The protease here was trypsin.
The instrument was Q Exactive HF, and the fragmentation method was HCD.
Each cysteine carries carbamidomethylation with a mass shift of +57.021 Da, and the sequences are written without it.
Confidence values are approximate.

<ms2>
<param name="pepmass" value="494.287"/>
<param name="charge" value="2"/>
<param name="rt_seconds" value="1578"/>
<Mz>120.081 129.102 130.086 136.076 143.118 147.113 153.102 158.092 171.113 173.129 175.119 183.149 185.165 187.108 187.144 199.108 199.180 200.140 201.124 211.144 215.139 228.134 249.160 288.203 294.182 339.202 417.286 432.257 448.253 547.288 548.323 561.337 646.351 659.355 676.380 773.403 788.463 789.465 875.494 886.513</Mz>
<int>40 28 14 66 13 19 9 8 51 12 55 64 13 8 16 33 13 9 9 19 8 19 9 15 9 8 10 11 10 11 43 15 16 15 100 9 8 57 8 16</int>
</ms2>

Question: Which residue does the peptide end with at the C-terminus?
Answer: Arginine [R].

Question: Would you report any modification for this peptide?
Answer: Yes. To be listed: oxidation on M5.

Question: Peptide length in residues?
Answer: Its length is 8 residues.

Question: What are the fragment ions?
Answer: 158.092 y1-NH3; 171.113 a2; 175.119 y1; 183.149 int PI-CO; 199.108 b2; 211.144 int PI; 288.203 y2; 294.182 b3-H2O; 339.202 int PIQ; 548.323 y4; 659.355 y5-NH3; 676.380 y5; 789.465 y6; 886.513 y7

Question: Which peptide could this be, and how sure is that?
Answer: TPIQM[Oxidation]LLR, probability 0.99

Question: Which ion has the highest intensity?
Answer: m/z 676.380: y5, the last 5 residues (QMLLR), charge 1+.

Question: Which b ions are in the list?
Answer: b2.

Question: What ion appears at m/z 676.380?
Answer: The ion y5 accounts for m/z 676.380: the last 5 residues (QMLLR), charge 1+.